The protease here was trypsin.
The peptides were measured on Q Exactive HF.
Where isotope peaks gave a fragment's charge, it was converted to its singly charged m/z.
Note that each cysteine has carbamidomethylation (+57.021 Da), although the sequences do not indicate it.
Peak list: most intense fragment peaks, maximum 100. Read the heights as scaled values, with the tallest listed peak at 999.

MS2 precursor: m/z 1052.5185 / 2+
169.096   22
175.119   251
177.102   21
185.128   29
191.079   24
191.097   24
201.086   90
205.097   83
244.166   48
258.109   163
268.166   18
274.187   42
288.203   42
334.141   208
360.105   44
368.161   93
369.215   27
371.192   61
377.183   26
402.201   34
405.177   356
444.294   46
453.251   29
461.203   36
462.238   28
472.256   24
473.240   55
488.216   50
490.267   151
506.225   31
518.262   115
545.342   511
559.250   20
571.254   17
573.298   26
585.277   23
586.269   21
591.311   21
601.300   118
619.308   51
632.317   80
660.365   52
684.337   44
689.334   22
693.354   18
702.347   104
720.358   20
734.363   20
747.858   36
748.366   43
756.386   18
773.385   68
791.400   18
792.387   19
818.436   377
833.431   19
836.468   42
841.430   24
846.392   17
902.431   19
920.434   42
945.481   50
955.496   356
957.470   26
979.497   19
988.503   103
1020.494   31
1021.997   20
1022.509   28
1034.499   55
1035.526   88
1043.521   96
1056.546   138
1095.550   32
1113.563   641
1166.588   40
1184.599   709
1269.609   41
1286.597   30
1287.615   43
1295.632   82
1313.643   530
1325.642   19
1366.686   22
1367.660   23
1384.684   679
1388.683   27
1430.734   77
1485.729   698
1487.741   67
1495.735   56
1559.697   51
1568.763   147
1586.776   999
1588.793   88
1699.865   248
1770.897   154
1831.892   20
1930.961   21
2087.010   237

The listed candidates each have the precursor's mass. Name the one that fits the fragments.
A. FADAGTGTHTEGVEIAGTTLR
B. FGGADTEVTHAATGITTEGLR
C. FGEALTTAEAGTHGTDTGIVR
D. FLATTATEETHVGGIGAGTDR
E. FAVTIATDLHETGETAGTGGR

C fits best.

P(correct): 99%
Matched peaks: y1+ at 175.12, y2+ at 274.19, y4+ at 444.29, y5+ at 545.34, y6+ at 660.37, y8+ at 818.44, y9+ at 955.50, y10+ at 1056.55, y11+ at 1113.56, y12+ at 1184.60, y13+ at 1313.64, y14+ at 1384.68, y15+ at 1485.73, y16+ at 1586.78, y17+ at 1699.87, y18+ at 1770.90, b2+ at 205.10, b3+ at 334.14, b4+ at 405.18, b5+ at 518.26, b6+ at 619.31, b7+ at 720.36, b8+ at 791.40, b9+ at 920.43, b13+ at 1286.60, b16+ at 1559.70, y11-H2O+ at 1095.55, y12-H2O+ at 1166.59, y13-H2O+ at 1295.63, y14-H2O+ at 1366.69, y14-NH3+ at 1367.66, y14-NH3++ at 684.34, y15-H2O++ at 734.36, y16-H2O+ at 1568.76, y17-H2O++ at 841.43, b6-H2O+ at 601.30, b7-H2O+ at 702.35, b8-H2O+ at 773.39, b9-H2O+ at 902.43, a2+ at 177.10, a4+ at 377.18, a5+ at 490.27, a6+ at 591.31, prec-H2O++ at 1043.52, internal AL at 185.13, internal EA at 201.09, internal GEA at 258.11, internal GEAL at 371.19